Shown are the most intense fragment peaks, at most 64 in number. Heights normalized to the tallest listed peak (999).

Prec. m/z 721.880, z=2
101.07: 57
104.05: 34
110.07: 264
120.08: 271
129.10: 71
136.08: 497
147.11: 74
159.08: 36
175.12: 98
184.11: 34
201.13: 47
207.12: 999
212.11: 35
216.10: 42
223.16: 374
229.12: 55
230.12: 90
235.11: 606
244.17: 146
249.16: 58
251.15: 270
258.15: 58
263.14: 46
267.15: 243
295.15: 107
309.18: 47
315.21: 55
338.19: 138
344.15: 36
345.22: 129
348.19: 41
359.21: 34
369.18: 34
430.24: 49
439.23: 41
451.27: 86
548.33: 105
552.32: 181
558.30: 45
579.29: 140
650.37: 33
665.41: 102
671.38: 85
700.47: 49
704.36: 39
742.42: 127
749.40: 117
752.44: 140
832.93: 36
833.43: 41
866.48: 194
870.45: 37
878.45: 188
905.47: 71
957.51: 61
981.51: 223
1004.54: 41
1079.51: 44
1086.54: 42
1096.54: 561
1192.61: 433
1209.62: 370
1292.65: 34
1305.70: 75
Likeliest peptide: HIGMVFQRPNPF
Reliability: tentative
Neutral mass: 1441.745 Da
Explained peaks: 101.07 [imm(Q)]; 104.05 [imm(M)]; 110.07 [imm(H)]; 120.08 [imm(F)]; 223.16 [a2]; 251.15 [b2]; 263.14 [y2]; 439.23 [b4]; 905.47 [y7]; 1004.54 [y8]; 1192.61 [y10]; 1305.70 [y11]

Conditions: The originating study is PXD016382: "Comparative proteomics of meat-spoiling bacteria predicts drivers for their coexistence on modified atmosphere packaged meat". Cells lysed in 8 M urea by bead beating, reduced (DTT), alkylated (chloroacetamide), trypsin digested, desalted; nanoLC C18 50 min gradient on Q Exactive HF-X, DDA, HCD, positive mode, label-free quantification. The sample: material: bacterial cells; medium: meat simulation medium; time: exponential growth phase. The proteins were cleaved with trypsin. Recorded with HCD fragmentation (instrument: Q Exactive HF-X).